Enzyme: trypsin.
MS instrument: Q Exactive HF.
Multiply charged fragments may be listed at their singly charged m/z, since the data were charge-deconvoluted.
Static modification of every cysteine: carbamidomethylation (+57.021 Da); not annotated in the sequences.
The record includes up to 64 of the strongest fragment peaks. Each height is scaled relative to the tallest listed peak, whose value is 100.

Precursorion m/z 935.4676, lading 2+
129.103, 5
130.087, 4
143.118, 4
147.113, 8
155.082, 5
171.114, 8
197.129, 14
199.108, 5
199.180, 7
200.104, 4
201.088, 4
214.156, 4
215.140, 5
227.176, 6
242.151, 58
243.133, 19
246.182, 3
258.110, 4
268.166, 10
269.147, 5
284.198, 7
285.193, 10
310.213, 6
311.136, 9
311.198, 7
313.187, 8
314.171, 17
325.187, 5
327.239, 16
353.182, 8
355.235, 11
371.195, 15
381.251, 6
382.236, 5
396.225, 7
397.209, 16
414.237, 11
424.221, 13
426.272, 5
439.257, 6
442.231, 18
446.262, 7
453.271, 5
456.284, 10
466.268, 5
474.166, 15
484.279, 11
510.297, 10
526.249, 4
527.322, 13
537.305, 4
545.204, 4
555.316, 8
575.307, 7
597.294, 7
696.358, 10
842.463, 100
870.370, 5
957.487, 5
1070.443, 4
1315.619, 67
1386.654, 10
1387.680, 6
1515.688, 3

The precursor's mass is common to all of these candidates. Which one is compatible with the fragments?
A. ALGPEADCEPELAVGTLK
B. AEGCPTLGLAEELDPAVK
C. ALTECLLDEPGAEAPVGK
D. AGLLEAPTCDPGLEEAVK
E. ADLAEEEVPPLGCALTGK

AGLLEAPTCDPGLEEAVK, option D.

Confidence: 0.99
Fragment ions: 147.113 [y(1)] | 246.182 [y(2)] | 446.262 [y(4)] | 575.307 [y(5)] | 842.463 [y(8)] | 957.487 [y(9)] | 1315.619 [y(12)] | 1386.654 [y(13)] | 242.151 [b(3)] | 355.235 [b(4)] | 484.279 [b(5)] | 555.316 [b(6)] | 129.103 [y(1)-H2O] | 130.087 [y(1)-NH3] | 466.268 [b(5)-H2O] | 537.305 [b(6)-H2O] | 214.156 [a(3)] | 327.239 [a(4)] | 456.284 [a(5)] | 527.322 [a(6)] | 143.118 [internal GL-CO] | 155.082 [internal PG] | 171.114 [internal GL] | 199.108 [internal PT] | 199.180 [internal LL-CO] | 201.088 [internal EA] | 215.140 [internal LE-CO] | 227.176 [internal LL] | 243.133 [internal LE] | 268.166 [internal PGL] | 284.198 [internal GLL] | 314.171 [internal LEA] | 397.209 [internal PGLE] | 474.166 [internal PTCD] | 526.249 [internal PGLEE] | 597.294 [internal PGLEEA]